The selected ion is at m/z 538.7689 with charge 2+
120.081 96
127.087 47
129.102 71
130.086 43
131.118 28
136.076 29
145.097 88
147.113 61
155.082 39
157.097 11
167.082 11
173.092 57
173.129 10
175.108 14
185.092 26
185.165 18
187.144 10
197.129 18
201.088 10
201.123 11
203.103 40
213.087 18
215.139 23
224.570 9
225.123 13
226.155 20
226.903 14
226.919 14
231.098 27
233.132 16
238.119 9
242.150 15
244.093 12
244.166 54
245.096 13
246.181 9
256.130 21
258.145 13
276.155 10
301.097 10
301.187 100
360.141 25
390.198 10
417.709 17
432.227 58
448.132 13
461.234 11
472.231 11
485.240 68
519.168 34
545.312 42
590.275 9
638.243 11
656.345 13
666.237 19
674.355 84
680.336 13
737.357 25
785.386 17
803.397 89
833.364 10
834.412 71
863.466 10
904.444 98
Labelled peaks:
| m/z | ion |
|---|---|
| 147.11 | y1 +K |
| 244.17 | y2 +P |
| 301.19 | y3 +G |
| 432.23 | y4 +M |
| 545.31 | y5 +I |
| 674.36 | y6 +E |
| 803.40 | y7 +E |
| 904.44 | y8 +T |
| 173.09 | b2 +AT |
| 833.36 | b8 |
| 129.10 | y1-H2O |
| 130.09 | y1-NH3 |
| 226.16 | y2-H2O |
| 656.35 | y6-H2O |
| 785.39 | y7-H2O |
| 155.08 | b2-H2O |
| 256.13 | b3-H2O |
| 145.10 | a2 |
| 175.11 | int TT-CO |
| 185.09 | int TT-H2O |
| 203.10 | int TT |
| 213.09 | int TE-H2O |
| 231.10 | int TE |
| 360.14 | int TEE |
Candidate: ATTEEIMGPK
Est. probability: 0.99
Close rivals: none
Precursor error: +1.2 ppm
Share of listed intensity explained: 58%
Neutral mass: 1075.523 Da
Stretches of unproven order: A1-T2

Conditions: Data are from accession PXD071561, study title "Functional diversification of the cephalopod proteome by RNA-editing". Source organism: Doryteuthis pealeii. Protein cleavage by trypsin. Instrument: Orbitrap Exploris 480 (fragmentation by HCD).